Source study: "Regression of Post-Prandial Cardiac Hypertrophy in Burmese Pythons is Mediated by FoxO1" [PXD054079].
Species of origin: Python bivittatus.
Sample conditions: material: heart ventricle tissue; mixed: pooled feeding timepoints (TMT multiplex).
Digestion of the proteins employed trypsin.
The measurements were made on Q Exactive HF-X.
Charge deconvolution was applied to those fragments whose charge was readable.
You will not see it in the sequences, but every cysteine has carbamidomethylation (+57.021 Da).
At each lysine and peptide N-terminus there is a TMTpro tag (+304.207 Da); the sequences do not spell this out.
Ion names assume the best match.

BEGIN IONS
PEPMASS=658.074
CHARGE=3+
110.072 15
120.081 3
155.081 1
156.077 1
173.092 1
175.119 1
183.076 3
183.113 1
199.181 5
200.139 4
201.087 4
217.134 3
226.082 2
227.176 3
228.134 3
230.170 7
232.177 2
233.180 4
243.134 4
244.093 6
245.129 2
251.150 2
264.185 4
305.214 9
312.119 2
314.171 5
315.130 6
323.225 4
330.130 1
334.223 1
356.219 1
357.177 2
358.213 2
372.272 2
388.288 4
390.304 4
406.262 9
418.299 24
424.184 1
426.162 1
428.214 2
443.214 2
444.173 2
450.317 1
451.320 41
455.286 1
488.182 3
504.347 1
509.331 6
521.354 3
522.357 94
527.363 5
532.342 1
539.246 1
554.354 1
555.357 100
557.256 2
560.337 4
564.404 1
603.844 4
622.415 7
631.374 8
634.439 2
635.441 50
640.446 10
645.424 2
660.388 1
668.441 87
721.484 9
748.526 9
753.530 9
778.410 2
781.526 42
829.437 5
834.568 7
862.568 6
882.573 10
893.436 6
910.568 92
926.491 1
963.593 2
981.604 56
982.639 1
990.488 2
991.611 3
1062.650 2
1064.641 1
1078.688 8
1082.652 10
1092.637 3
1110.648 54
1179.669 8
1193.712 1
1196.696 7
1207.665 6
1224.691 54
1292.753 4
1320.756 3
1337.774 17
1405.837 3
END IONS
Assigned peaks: Imm-H = 110.072, internal EA-28 = 173.092, internal EA-18 = 183.076, internal LL-28 = 199.181, internal NL-28 = 200.139, internal EA = 201.087, internal EN-18 = 226.082, internal LL = 227.176, internal NL = 228.134, internal LE = 243.134, internal EN = 244.093, internal HL = 251.150, cleaved tag = 305.214, internal EAE-18 = 312.119, internal LEA = 314.171, internal AEN = 315.130, internal EAE = 330.130, internal LLE = 356.219, internal ENL = 357.177, a1 = 390.304, b1 = 418.299, internal AENL = 428.214, internal LEAE = 443.214, internal EAEN = 444.173, y1 = 451.320, y2-18 = 504.347, y2 = 522.357, a2 = 527.363, b2 = 555.357, b8-18^2 = 603.844, y3 = 635.441, a3 = 640.446, b9-18^2 = 660.388, b3 = 668.441, y4 = 748.526, a4 = 753.530, b4 = 781.526, y5 = 862.568, a5 = 882.573, b5 = 910.568, b6-18 = 963.593, b6 = 981.604, y6 = 991.611, y7 = 1062.650, a7 = 1082.652, b7-18 = 1092.637, b7 = 1110.648, a8 = 1196.696, b8-17 = 1207.665, b8 = 1224.691, b9-17 = 1320.756, b9 = 1337.774
Putative peptide: IHLLEAENLIAK
Match confidence: almost certain
Next best: nothing close
Modified residues: only the fixed ones
Measured neutral mass: 1971.200 Da